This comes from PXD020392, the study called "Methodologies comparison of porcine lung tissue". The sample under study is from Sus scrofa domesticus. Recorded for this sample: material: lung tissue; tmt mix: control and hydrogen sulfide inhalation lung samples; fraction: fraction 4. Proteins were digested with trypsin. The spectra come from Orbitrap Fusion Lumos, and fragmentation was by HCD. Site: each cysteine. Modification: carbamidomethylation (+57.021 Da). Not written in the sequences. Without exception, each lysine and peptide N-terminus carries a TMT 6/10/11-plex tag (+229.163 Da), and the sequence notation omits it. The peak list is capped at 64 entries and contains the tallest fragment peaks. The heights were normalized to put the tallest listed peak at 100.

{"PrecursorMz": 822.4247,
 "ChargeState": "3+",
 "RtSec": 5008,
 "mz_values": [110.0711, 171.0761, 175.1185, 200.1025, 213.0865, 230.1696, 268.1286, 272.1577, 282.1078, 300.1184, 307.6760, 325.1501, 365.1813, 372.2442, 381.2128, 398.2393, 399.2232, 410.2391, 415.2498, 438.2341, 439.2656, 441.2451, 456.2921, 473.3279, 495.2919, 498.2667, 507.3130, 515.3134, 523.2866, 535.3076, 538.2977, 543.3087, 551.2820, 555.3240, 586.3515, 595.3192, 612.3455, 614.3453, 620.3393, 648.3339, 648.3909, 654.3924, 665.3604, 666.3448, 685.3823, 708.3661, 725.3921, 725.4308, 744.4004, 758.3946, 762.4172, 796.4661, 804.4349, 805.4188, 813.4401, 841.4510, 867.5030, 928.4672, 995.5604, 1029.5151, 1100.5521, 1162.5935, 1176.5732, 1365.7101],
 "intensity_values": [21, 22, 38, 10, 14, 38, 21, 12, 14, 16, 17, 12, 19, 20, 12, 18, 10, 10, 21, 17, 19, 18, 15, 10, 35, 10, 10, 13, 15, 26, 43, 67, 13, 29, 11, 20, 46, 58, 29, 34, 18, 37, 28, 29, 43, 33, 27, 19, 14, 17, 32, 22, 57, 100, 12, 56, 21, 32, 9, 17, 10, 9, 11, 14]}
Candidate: GGAQAAQDTAPDSAQAAAPTPALR, probability 0.99
Modifications: only the fixed ones | Chemical formula: C100[13C]4H170N31[15N]O37 | Calculated mass: 2464.2509 Da | Error: +0.5 ppm | Share of listed intensity explained: 35% | Backbone bonds with an ion: 15 of 23 | Measured neutral mass: 2464.252 Da | Order not shown by the fragments: G1-A3, P11-A14, P19-T20, P21-L23
Labelled peaks:
175.12  y(1)
230.17  whole tag
282.11  internal PDS-H2O
300.12  internal PDS
415.25  b(3)
439.27  y(4)-NH3
456.29  y(4)
515.31  a(4)
543.31  b(4)
586.35  a(5)
614.35  b(5)
654.39  y(6)
685.38  b(6)
725.43  y(7)
796.47  y(8)
813.44  b(7)
867.50  y(9)
928.47  b(8)
995.56  y(10)
1029.52  b(9)
1100.55  b(10)
1365.71  y(14)